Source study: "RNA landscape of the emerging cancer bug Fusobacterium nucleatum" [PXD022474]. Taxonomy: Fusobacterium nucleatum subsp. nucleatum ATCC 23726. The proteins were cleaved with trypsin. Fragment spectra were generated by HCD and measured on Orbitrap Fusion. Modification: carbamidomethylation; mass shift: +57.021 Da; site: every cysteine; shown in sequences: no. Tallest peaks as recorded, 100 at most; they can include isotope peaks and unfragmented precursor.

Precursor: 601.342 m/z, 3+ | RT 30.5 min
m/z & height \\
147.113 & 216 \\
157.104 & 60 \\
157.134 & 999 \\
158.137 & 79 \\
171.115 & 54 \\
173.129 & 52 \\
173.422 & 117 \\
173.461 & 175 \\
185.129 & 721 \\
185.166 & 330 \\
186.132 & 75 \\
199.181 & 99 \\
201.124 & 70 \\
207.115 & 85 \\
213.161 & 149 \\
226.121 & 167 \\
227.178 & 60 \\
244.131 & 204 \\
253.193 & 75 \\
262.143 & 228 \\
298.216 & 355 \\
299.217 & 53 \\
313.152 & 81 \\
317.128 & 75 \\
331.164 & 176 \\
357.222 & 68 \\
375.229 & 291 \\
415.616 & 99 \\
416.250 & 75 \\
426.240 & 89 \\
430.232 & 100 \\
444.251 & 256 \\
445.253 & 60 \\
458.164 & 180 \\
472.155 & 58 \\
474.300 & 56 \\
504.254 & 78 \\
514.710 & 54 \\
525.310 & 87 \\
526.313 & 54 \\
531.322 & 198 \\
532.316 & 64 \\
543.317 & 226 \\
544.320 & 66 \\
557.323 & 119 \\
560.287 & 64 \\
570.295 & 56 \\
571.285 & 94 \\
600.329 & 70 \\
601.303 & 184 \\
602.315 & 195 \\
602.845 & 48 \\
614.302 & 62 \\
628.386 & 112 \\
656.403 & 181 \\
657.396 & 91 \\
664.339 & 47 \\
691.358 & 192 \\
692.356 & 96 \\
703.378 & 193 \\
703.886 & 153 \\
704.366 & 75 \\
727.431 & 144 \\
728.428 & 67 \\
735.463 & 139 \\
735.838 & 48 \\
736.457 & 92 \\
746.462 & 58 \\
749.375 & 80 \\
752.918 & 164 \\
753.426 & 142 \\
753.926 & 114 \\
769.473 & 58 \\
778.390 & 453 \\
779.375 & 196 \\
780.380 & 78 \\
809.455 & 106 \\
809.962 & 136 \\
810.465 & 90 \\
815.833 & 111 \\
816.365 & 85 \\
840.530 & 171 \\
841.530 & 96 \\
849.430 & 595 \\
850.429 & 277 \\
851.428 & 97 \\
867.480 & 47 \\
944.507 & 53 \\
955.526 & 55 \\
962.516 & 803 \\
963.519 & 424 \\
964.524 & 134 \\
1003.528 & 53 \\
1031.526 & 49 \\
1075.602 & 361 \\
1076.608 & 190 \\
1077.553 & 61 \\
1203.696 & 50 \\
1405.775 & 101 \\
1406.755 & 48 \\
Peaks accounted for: 147.113 [y(1) +K], 262.143 [y(2) +D], 375.229 [y(3) +L], 474.300 [y(4) +V], 531.322 [y(5) +G], 691.358 [y(6) +C], 778.390 [y(7) +S], 849.430 [y(8) +A], 962.516 [y(9) +L], 1075.602 [y(10) +I], 1203.696 [y(11) +K], 1405.775 [y(13) +SD], 703.378 [y(13)^2+], 752.918 [y(14)^2+ +V], 809.455 [y(15)^2+ +L], 185.129 [b(2) +AL], 298.216 [b(3) +L], 727.431 [b(7)], 840.530 [b(8) +I], 244.131 [y(2)-18], 357.222 [y(3)-18], 944.507 [y(9)-18], 157.134 [a(2)], 185.166 [int. LV-28], 199.181 [int. LL-28], 213.161 [int. LV], 227.178 [int. LL], 331.164 [int. SDK], 444.251 [int. SDKI], 158.137 [a(2) isotope], 186.132 [b(2) isotope], 299.217 [b(3) isotope], 445.253 [int. SDKI isotope], 692.356 [y(6) isotope], 703.886 [y(13)^2+ isotope], 728.428 [b(7) isotope], 753.426 [y(14)^2+ isotope], 753.926 [y(14)^2+ 2nd isotope], 809.962 [y(15)^2+ isotope], 810.465 [y(15)^2+ 2nd isotope], 841.530 [b(8) isotope], 850.429 [y(8) isotope], 851.428 [y(8) 2nd isotope], 963.519 [y(9) isotope], 964.524 [y(9) 2nd isotope], 1076.608 [y(10) isotope]
Putative peptide: ALLVSDKILASCGVLDK
Probability correct: 99%
Next best: none
Mods: only the fixed ones
Explained intensity: 67%
Bond coverage: 14 of 16
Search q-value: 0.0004
Protein match: Alcohol dehydrogenase, iron-dependent (HMPREF0397_0443, D5RB58)
Residues: 32-48
Residues whose order the peaks leave open: A1-L2, S5-D6